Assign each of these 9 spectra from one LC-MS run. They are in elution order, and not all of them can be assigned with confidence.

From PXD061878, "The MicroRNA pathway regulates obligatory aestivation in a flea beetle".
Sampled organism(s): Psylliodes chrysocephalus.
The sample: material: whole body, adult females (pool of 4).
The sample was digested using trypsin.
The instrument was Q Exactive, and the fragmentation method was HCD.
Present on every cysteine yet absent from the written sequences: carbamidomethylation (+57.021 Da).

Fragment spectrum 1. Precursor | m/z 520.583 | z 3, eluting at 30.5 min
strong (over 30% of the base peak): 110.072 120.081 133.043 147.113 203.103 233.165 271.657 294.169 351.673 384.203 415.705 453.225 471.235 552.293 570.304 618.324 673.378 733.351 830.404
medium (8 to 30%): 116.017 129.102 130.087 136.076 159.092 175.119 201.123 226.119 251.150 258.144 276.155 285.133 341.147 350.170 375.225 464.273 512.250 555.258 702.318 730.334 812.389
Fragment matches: 830.40 (y7), 133.04 (imm(C(cam))), 415.71 (y7 2+), 733.35 (y6), 552.29 (b5-H2O), 120.08 (imm(F)), 618.32 (y5), 453.23 (b4-H2O), 384.20 (b3), 471.24 (b4), 147.11 (y1), 110.07 (imm(H)), 570.30 (b5), 276.16 (y2), 129.10 (y1-H2O), 159.09 (imm(W)), 812.39 (y7-H2O), 258.14 (y2-H2O), 730.33 (b6), 555.26 (int(PN[Deamidated]GWV)), 130.09 (y1-NH3), 375.23 (y3), 285.13 (int(FH))
Call: VFHSVCPN[Deamidated]GWVEK
P(correct): 99%
Also possible: none in contention
Calculated monoisotopic mass: 1558.7238 Da

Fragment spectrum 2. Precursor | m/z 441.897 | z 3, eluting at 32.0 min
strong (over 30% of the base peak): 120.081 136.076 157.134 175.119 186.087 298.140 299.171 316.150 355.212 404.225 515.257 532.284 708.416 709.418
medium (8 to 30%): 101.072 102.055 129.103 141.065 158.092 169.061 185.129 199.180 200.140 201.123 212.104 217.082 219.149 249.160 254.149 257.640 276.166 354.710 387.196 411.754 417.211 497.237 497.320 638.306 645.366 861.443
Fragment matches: 186.09 (b2), 404.23 (y3), 532.28 (y4), 136.08 (imm(Y)), 515.26 (y4-NH3), 175.12 (y1), 299.17 (b3), 645.37 (y5), 276.17 (y2), 861.44 (y7), 169.06 (b2-NH3), 101.07 (imm(Q)), 217.08 (int(SE)), 102.06 (imm(E)), 387.20 (y3-NH3), 257.64 (y4-H2O 2+), 158.09 (a2)
Call: ANIYSELQQTR with an M+1 precursor
P(correct): 99%
Also possible: none in contention
Calculated monoisotopic mass: 1321.6626 Da

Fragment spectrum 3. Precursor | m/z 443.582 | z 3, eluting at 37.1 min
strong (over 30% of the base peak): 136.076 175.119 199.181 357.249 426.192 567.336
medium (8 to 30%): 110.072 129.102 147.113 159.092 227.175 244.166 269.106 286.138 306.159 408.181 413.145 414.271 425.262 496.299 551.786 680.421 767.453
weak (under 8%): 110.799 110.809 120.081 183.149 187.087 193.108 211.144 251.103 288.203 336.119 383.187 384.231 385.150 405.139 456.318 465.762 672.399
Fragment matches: 175.12 (y1), 199.18 (a2), 567.34 (y5), 136.08 (imm(Y)), 767.45 (y7), 496.30 (y4), 680.42 (y6), 286.14 (int(LGD)), 551.79 (y10 2+), 425.26 (y3), 227.18 (b2), 110.07 (imm(H)), 251.10 (int(YS)), 465.76 (y8 2+), 336.12 (int(GDY)), 288.20 (y2), 384.23 (y7 2+)
Call: ILGDYSLAAHIR
P(correct): 99%
Also possible: none in contention
Calculated monoisotopic mass: 1327.7248 Da

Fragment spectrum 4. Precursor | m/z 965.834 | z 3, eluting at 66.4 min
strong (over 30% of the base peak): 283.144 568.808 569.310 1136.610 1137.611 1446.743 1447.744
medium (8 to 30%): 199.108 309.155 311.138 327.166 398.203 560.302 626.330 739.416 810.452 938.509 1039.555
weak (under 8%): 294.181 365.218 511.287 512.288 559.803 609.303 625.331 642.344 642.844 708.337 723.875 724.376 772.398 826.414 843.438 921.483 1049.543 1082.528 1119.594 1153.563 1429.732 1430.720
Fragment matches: 1447.74 (y11), 569.31 (y9 2+), 283.14 (int(FY-CO)), 1137.61 (y9), 311.14 (int(FY)), 724.38 (y11 2+), 1430.72 (y11-NH3)
Call: DSSVHIKFTSIGSSFYPIHYAFYVK with an M+2 precursor
P(correct): 25%
Also possible: none in contention

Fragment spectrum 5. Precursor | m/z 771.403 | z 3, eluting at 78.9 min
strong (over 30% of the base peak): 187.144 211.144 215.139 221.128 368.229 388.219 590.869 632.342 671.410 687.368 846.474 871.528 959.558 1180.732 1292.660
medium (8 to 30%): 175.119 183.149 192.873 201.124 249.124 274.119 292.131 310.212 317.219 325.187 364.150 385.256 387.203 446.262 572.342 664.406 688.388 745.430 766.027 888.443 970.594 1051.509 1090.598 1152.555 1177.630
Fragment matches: 687.37 (y6), 888.44 (y8), 1051.51 (y9), 274.12 (b3-H2O), 1152.56 (y10), 387.20 (b4-H2O), 292.13 (b3)
Call: FGSIIGLPINFTYSNPNTIDK with an M+1 precursor
P(correct): 75%
Also possible: FGSIIGLPIN[Deamidated]FTYSNPNTIDK, 10%

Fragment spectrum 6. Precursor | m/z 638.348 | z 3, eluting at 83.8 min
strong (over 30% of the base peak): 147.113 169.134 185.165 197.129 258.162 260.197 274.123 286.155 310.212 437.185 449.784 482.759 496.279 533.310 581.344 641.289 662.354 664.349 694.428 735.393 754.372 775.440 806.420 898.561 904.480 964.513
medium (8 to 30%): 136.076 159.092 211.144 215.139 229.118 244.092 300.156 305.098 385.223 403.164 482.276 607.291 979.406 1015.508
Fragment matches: 286.16 (b2), 258.16 (a2), 775.44 (y6), 147.11 (y1), 662.35 (y5), 904.48 (y7), 581.34 (b5), 310.21 (int(PVL)), 533.31 (y4), 260.20 (y2), 496.28 (int(PVLAD)), 694.43 (b6), 385.22 (b3), 403.16 (int(LEC)), 482.28 (b4), 1015.51 (y8-NH3), 159.09 (imm(W)), 300.16 (int(LAD))
Call: WVVPVLADQELECLLK with an M+1 precursor
P(correct): 99%
Also possible: none in contention
Calculated monoisotopic mass: 1911.0176 Da

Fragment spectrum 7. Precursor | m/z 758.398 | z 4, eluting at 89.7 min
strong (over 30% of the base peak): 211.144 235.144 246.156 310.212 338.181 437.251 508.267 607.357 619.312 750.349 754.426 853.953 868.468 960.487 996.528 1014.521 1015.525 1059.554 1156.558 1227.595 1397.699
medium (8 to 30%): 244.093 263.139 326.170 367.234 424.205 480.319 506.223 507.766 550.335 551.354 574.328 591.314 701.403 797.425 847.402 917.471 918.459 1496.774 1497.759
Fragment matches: 607.36 (y5), 750.35 (b6), 868.47 (y7), 754.43 (y6), 1156.56 (y9), 211.14 (int(PI)), 338.18 (y2), 235.14 (a2), 1227.60 (y10), 1397.70 (y12), 310.21 (int(PIV)), 996.53 (y8), 437.25 (y3), 619.31 (b5), 853.95 (y15 2+), 960.49 (b8), 1059.55 (b9), 506.22 (b4), 263.14 (b2), 1496.77 (y13), 550.34 (y4), 367.23 (int(PIVG)), 551.35 (int(PIVGLA)), 480.32 (int(PIVGL)), 847.40 (b7), 591.31 (a5), 244.09 (int(QD))
Call: YVQDIMPIVYTPIVGLACQNFGLVYR with an M+1 precursor
P(correct): 99%
Also possible: none in contention
Calculated monoisotopic mass: 3028.5555 Da

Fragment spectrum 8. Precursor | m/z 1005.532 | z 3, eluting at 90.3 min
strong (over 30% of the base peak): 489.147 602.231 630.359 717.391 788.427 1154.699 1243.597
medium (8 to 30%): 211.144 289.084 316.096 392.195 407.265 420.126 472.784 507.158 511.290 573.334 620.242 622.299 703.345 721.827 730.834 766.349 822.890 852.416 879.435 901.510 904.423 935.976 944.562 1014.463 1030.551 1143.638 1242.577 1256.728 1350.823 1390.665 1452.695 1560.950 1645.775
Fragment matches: 717.39 (y7), 788.43 (y8), 630.36 (y6), 822.89 (b15 2+), 1030.55 (y10), 1143.64 (y11), 901.51 (y9), 879.44 (b16 2+), 721.83 (b13-H2O 2+), 730.83 (b13 2+), 1256.73 (y12), 573.33 (y5), 935.98 (b17 2+)
Call: LISLHDAYETDDSLALILELASGGELVR with an M+1 precursor
P(correct): 90%
Also possible: none in contention
Calculated monoisotopic mass: 3012.5655 Da

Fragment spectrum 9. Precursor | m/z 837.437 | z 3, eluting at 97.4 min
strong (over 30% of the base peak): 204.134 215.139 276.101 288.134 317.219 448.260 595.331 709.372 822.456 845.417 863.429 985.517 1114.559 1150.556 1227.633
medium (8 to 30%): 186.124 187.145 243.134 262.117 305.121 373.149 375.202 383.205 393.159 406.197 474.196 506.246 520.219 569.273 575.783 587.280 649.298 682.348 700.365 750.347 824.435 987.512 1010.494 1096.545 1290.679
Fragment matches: 1114.56 (y9), 709.37 (y6), 204.13 (y2), 822.46 (y7), 985.52 (y8), 317.22 (y3), 1227.63 (y10), 863.43 (b7), 288.13 (int(TW)), 215.14 (b2), 448.26 (y4), 1150.56 (b10-H2O), 595.33 (y5), 845.42 (b7-H2O), 243.13 (int(LE)), 700.37 (b6), 187.15 (a2), 393.16 (int(NFM)), 373.15 (int(WAD)), 587.28 (b5), 682.35 (b6-H2O), 569.27 (b5-H2O), 383.21 (b3-H2O), 262.12 (int(NF)), 186.12 (y2-H2O), 1010.49 (b8), 506.25 (int(LNFM)), 1096.55 (y9-H2O), 406.20 (int(LEY)), 375.20 (int(LNF)), 474.20 (int(TWAD))
Call: LTWADLYFASLLEYLNFMLGK with an M+2 precursor
P(correct): 99%
Also possible: none in contention
Calculated monoisotopic mass: 2507.2811 Da